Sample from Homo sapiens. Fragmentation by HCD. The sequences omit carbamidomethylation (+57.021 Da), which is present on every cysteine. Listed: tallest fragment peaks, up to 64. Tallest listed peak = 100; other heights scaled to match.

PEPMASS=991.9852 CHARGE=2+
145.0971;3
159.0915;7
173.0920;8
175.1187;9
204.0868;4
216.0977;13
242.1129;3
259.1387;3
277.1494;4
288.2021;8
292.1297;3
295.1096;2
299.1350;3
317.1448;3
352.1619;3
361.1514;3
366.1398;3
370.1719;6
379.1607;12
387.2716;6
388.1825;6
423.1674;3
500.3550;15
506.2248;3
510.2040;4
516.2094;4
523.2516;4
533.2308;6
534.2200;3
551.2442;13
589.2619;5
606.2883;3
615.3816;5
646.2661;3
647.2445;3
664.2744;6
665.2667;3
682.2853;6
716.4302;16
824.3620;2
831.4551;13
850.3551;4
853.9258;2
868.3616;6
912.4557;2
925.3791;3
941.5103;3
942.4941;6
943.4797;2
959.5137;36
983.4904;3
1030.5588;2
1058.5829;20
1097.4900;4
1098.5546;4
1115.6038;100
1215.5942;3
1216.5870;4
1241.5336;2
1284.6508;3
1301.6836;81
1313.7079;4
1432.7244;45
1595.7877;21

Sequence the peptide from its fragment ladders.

Precursor (2+) at m/z 991.9852: neutral mass 1981.956 Da.

Take water plus a proton (19.018) as the start and read the y series from the C-terminus:
y1 175.1187: +156.1009 = R
y2 288.2021: +113.0834 = L/I
y3 387.2716: +99.0695 = V
y4 500.3550: +113.0834 = L/I
y5 615.3816: +115.0266 = D
y6 716.4302: +101.0486 = T
y7 831.4551: +115.0249 = D
y8 959.5137: +128.0586 = Q
y9 1058.5829: +99.0692 = V
y10 1115.6038: +57.0209 = G
y11 1301.6836: +186.0798 = W
y12 1432.7244: +131.0408 = M
y13 1595.7877: +163.0633 = Y
From the final y ion to the whole peptide (MH+): 387.18 = a gap that this step does not resolve

From the N-terminus, the b series, with one proton (1.007) as its origin:
b2 173.0920: +172.0847 = a gap consistent with A + T
b4 388.1825: +215.0905 = a gap consistent with N + T, or Q + S
b5 551.2442: +163.0617 = Y
b6 682.2853: +131.0411 = M
b7 868.3616: +186.0763 = W
b8 925.3791: +57.0175 = G

That gives [172.0847][215.0905]YMWGVQDTDLVLR; these steps do not settle the rest. L stands for leucine or isoleucine, which have the same mass.

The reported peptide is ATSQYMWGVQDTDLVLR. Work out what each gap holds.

172.0847 Da is AT, whose residues add up to 172.085.
215.0905 Da is SQ, whose residues add up to 215.091.
The whole peptide comes to 1981.957 Da, against 1981.956 measured.

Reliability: 0.99
Marked peaks: y10 = 1115.6038; y11 = 1301.6836; y12 = 1432.7244; y8 = 959.5137; y13 = 1595.7877; y9 = 1058.5829; y6 = 716.4302; y4 = 500.3550; b5 = 551.2442; int(SQ) = 216.0977; y7 = 831.4551; int(SQY) = 379.1607; y1 = 175.1187; y2 = 288.2021; b2 = 173.0920; immonium W = 159.0915; y8-NH3 = 942.4941; y3 = 387.2716; b4 = 388.1825; b6 = 682.2853; b7 = 868.3616; b4-H2O = 370.1719; b6-H2O = 664.2744; b5-H2O = 533.2308; y5 = 615.3816; a5 = 523.2516; b7-H2O = 850.3551; int(SQYM) = 510.2040; b8 = 925.3791; y8-H2O = 941.5103; b3-H2O = 242.1129; y11-NH3 = 1284.6508; b5-NH3 = 534.2200; int(TSQ) = 317.1448; a2 = 145.0971; int(SQY-H2O) = 361.1514; int(TSQ-H2O) = 299.1350; int(QYM) = 423.1674; int(QY) = 292.1297; int(YM) = 295.1096